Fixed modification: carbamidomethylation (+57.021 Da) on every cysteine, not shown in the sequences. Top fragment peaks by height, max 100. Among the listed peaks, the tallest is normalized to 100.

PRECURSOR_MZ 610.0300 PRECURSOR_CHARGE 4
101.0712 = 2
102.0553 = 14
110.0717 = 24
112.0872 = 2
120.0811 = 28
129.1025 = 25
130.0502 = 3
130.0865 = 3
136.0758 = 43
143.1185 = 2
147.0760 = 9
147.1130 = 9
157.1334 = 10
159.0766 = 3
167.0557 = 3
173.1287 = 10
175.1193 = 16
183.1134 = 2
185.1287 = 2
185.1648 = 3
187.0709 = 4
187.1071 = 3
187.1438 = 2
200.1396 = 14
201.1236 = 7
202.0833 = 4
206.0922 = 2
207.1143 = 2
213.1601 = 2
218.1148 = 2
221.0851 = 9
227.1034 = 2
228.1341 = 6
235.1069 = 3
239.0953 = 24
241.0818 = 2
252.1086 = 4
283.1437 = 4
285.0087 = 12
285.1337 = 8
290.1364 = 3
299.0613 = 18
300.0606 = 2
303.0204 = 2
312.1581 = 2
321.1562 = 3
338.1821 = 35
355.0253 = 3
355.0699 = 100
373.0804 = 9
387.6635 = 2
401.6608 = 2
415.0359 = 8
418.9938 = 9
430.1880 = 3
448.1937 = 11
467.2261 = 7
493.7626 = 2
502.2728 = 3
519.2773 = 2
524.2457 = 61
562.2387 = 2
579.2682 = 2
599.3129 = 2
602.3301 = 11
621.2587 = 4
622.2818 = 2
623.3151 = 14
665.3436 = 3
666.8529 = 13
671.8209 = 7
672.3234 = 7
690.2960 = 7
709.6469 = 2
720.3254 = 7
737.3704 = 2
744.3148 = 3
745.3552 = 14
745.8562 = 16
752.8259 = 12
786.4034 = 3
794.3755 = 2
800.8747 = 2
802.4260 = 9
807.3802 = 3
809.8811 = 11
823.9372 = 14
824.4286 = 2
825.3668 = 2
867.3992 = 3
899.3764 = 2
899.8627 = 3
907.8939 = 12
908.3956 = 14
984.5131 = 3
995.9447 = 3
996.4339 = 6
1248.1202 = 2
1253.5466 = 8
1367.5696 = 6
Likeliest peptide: YFHNQEEFVRFDSDVGEYR
Confidence: 0.90
Mods: none
Molecular formula: C110H149N29O35
Calculated monoisotopic mass: 2436.0771 Da
Mass error: +5.7 ppm
Share of listed intensity explained: 44%
Bond coverage: 14 of 18
Measured neutral mass: 2436.091 Da
Order not shown by the fragments: Y1-F2, R10-D12, S13-D14
Explained peaks:
175.1193,y1
338.1821,y2
467.2261,y3
524.2457,y4
623.3151,y5
312.1581,y5^2
825.3668,y7
622.2818,y10^2
671.8209,y11^2
745.3552,y12^2
809.8811,y13^2
709.6469,y17^3
448.1937,b3
562.2387,b4
690.2960,b5
907.8939,b14^2
321.1562,y2-NH3
720.3254,y6-H2O
800.8747,y13-H2O^2
430.1880,b3-H2O
401.6608,b6-NH3^2
899.3764,b14-NH3^2
283.1437,a2
101.0712,immonium Q
102.0553,immonium E
110.0717,immonium H
112.0872,immonium R-NH3
120.0811,immonium F
136.0758,immonium Y
672.3234,y11^2+i
745.8562,y12^2+i
908.3956,b14^2+i

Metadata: Sample: Homo sapiens. Fragmentation used: HCD.